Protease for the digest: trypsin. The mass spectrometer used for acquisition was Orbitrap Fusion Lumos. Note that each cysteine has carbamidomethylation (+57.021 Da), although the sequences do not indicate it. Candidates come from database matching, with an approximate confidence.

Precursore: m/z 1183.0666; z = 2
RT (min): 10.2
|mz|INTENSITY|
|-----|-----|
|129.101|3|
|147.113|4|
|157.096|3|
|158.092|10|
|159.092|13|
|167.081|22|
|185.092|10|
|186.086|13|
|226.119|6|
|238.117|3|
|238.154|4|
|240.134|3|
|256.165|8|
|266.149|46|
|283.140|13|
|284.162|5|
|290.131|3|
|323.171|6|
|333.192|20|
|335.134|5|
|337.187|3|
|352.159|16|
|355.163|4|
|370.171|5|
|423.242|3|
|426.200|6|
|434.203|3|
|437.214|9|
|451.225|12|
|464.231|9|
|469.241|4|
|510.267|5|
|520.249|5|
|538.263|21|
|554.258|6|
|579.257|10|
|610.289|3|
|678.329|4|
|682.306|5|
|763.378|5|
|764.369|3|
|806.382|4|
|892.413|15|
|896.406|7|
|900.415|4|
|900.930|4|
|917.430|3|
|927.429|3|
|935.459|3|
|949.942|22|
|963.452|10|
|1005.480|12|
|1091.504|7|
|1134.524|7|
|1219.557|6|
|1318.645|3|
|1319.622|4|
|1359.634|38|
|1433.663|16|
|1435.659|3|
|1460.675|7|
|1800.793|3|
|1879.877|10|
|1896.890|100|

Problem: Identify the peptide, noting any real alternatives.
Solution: {"NAPSVPPQNTPQEAQQVDMWK": "99%"}

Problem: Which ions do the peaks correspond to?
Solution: 1896.890 = y(16) | 266.149 = internal-PSV-H2O | 1359.634 = y(11) | 167.081 = internal-PS-H2O | 538.263 = internal-PPQNT | 333.192 = y(2) | 352.159 = b(4)-H2O | 283.140 = b(3) | 159.092 = imm. W | 186.086 = b(2) | 451.225 = b(5)-H2O | 1005.480 = y(8) | 158.092 = a(2) | 1879.877 = y(16)-NH3 | 185.092 = internal-PS | 579.257 = y(4) | 437.214 = internal-PPQN | 464.231 = y(3) | 1460.675 = y(12) | 1134.524 = y(9) | 323.171 = internal-PPQ | 226.119 = internal-PQ | 554.258 = internal-PQEAQ | 426.200 = internal-PQEA | 370.171 = b(4) | 284.162 = internal-PSV | 147.113 = y(1) | 678.329 = y(5) | 355.163 = internal-PQE | 469.241 = b(5) | 900.415 = y(15)^2+ | 806.382 = y(6) | 129.101 = y(1)-H2O | 157.096 = internal-PS-CO

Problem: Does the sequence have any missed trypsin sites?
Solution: The peptide contains none.

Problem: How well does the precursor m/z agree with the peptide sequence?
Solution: Calculated m/z: 1183.0657; error: +0.8 ppm.